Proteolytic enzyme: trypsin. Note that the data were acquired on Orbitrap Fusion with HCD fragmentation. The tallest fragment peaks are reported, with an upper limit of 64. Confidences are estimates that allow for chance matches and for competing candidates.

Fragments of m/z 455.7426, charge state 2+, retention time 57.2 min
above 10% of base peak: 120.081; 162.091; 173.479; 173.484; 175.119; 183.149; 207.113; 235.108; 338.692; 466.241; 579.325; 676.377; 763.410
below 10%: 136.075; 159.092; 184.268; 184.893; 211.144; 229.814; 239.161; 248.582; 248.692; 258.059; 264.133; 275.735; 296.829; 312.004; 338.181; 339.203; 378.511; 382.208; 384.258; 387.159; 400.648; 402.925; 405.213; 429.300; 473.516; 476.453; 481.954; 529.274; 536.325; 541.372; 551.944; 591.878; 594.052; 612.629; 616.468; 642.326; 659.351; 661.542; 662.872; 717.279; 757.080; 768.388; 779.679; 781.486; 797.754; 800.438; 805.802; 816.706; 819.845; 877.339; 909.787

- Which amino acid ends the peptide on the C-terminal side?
  Residue: arginine (R).

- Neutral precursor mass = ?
  Mass (neutral) 909.471 Da, computed as (m/z − 1.00728) × 2.

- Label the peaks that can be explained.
  175.119: y1 +R; 338.181: y2 +Y; 466.241: y3 +Q; 579.325: y4 +I; 676.377: y5 +P; 338.692: y5²⁺; 763.410: y6 +S; 382.208: y6²⁺; 235.108: b2 +FS; 659.351: y5-NH3; 207.113: a2; 183.149: int. PI-CO; 211.144: int. PI; 339.203: int. PIQ; 405.213: int. IQY; 120.081: immonium F; 136.075: immonium Y

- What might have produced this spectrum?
  FSPIQYR
Conf.: 0.99

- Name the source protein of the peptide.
  Plastid lipid-associated protein/fibrillin conserved domain-containing protein (CHLRE_16g674800v5, A0A2K3CVH1), residues 118 to 124.

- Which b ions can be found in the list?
  b2.

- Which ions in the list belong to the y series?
  y1, y2, y3, y4, y5 and y6.